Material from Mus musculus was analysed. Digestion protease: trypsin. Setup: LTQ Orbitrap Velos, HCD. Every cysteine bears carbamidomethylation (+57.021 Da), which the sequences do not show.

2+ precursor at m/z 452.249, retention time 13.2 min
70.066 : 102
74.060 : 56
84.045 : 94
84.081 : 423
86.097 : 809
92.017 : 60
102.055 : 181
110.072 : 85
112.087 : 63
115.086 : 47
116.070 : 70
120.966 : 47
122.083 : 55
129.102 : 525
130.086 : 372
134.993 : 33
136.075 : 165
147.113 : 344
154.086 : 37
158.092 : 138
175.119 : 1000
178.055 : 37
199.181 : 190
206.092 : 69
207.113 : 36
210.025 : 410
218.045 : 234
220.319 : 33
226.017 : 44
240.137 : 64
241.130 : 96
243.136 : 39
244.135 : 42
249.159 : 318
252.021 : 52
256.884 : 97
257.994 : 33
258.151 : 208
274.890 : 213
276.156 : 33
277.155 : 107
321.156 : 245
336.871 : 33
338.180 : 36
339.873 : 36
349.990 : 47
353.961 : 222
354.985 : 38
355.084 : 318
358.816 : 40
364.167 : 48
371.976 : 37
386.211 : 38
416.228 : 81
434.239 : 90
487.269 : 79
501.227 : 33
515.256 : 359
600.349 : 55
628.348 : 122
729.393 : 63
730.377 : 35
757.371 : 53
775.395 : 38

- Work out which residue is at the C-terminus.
  That is lysine (K).

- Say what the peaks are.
  y1 (147.113), y2 (276.156), b2 (258.151), b3 (386.211), b4 (515.256), b5 (628.348), b6 (757.371), y1-H2O (129.102), y1-NH3 (130.086), b2-NH3 (241.130), a1 (74.060), a5 (600.349), a6 (729.393), imm(E-H2O) (84.045), imm(K-NH3) (84.081), imm(L/I) (86.097), imm(E) (102.055), imm(R-NH3) (112.087)

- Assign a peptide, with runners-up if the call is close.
  TRQELEK
Conf.: 95%

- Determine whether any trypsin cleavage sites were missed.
  Missed cleavage count: 1; located after R2.

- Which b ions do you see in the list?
  b2, b3, b4, b5 and b6.